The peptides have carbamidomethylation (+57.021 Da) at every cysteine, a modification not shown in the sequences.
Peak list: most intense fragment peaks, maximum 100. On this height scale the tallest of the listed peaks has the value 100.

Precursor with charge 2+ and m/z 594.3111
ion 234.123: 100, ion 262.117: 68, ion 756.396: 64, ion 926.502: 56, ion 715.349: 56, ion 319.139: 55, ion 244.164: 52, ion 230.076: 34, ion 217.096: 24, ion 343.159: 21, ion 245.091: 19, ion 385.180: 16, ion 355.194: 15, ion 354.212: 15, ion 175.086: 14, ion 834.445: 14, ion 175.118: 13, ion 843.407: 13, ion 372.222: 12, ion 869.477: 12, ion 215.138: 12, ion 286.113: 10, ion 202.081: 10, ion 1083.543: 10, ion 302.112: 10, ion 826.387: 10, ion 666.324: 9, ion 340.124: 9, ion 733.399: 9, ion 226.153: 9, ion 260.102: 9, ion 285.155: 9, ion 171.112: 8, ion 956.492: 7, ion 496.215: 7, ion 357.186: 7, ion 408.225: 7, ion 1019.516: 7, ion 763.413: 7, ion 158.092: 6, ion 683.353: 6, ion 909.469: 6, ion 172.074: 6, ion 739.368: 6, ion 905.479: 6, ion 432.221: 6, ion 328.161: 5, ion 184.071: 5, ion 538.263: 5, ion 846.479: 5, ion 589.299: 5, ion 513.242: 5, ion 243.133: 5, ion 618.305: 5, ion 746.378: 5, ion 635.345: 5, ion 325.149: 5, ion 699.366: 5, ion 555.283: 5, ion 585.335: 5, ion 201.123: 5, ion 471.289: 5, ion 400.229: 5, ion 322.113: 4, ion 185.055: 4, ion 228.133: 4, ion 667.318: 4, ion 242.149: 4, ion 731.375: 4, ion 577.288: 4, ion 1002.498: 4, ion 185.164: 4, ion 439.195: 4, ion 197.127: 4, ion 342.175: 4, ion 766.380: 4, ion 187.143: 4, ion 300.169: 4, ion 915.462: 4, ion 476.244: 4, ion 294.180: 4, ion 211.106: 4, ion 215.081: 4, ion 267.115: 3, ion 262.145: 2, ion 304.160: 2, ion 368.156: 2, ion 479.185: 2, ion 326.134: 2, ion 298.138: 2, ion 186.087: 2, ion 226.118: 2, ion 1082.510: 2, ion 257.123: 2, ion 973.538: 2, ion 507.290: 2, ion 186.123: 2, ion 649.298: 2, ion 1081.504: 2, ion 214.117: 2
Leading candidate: NFGIGNNVQPK
Assignment confidence: confident, 99%
Modified residues: none; Error: -1.5 ppm; Neutral mass: 1186.608 Da; Residues the ladder does not order: N1-F2, G5-N6, P10-K11
Peaks accounted for: 171.112 (int GI); 186.123 (int NV-CO); 214.117 (int NV); 226.118 (int QP); 226.153 (y(2)-H2O); 228.133 (int VQ); 234.123 (a(2)); 244.164 (y(2)); 245.091 (b(2)-NH3); 262.117 (b(2)); 285.155 (int IGN); 286.113 (int GNN); 302.112 (b(3)-NH3); 319.139 (b(3)); 328.161 (int NNV); 342.175 (int NVQ); 354.212 (y(3)-H2O); 355.194 (y(3)-NH3); 372.222 (y(3)); 385.180 (int GNNV); 432.221 (b(4)); 471.289 (y(4)); 585.335 (y(5)); 739.368 (y(7)-NH3); 756.396 (y(7)); 869.477 (y(8)); 909.469 (y(9)-NH3); 926.502 (y(9))

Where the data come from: The protein sample was treated with trypsin for digestion. Mass spectrometer used: Q Exactive.